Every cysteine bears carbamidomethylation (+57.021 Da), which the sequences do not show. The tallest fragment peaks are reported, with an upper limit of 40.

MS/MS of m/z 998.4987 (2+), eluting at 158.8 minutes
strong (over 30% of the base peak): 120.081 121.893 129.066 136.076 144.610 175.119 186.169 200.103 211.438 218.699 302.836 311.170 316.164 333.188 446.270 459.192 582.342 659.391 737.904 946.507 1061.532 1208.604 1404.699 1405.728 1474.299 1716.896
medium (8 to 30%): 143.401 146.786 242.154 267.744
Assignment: AGAQSIM(+15.99)IFDTWGGVLTGR (confidence 99%)
Precursor mass error: -2.8 ppm; Share of listed intensity explained: 48%; Backbone bonds with an ion: 9 of 18; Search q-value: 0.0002; Source protein: Uroporphyrinogen decarboxylase (hemE, B4EYT8); Precursor neutral mass: 1994.983 Da; Residues whose order the peaks leave open: A1-G2, Q4-I8, T11-W12, G13-V15, T17-G18
Peak annotations: 120.081: imm(F); 129.066: b2+; 175.119: y1+; 200.103: b3+; 316.164: y3-NH3+; 333.188: y3+; 446.270: y4+; 659.391: y7+; 946.507: y9+; 1061.532: y10+; 1208.604: y11+

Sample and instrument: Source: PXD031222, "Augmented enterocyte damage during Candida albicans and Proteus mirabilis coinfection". Species listed for the study: Candida albicans and Proteus mirabilis HI4320. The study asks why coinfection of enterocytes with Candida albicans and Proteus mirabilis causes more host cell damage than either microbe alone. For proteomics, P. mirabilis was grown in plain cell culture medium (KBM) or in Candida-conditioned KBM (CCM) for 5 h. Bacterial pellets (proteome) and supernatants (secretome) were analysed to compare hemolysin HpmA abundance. Conditions of this sample: strain: HI4320; medium: KBM cell culture medium; treatment: none (unconditioned medium); time: 5 h. Proteolysis: trypsin. Analysis was carried out on Q Exactive HF.